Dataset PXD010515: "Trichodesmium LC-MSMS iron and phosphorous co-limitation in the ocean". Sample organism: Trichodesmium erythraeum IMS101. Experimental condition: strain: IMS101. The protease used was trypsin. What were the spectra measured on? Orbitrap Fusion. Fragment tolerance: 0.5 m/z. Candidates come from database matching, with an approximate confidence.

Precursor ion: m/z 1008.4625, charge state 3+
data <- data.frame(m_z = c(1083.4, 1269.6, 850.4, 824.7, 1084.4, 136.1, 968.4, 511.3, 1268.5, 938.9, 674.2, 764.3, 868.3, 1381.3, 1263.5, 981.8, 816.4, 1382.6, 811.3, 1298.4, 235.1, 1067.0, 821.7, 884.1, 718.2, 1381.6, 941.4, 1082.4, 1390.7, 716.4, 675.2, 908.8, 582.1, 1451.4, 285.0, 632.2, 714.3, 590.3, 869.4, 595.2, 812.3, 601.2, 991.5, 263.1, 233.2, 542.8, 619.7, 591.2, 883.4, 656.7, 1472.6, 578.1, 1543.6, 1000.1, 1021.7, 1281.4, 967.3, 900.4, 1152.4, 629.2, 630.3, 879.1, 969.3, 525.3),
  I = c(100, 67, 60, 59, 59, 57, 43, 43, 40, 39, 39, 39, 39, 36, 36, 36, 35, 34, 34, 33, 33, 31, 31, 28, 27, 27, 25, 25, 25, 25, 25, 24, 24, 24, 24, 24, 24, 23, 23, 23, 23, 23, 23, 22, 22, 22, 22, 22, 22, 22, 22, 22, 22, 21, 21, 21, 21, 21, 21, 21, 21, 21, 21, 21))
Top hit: AAIDEEMAHDPTVYVLGEDVGHYGGSYK
Conf.: 99%
Modifications: none
Molecular formula: C133H195N33O46S
Calculated mass: 3022.3655 Da
Precursor error: +0.1 ppm
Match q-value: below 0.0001
Order not fixed by the main ion series: A1-E6, M7-H9, P11-T12, V13-Y14, G17-E18, G24-K28
Annotated peaks: 1083.4 (b10), 1084.4 (b10 M+1), 136.1 (immonium Y), 968.4 (b9), 511.3 (y5), 1268.5 (y12), 674.2 (y6), 868.3 (y8), 1263.5 (b12-H2O), 811.3 (y7), 821.7 (b15^2), 1381.6 (y13), 1082.4 (y10), 869.4 (y8 M+1), 812.3 (y7 M+1), 601.2 (a6), 1543.6 (b14), 1281.4 (b12), 967.3 (y9), 1152.4 (a11), 629.2 (b6), 969.3 (b9 M+1)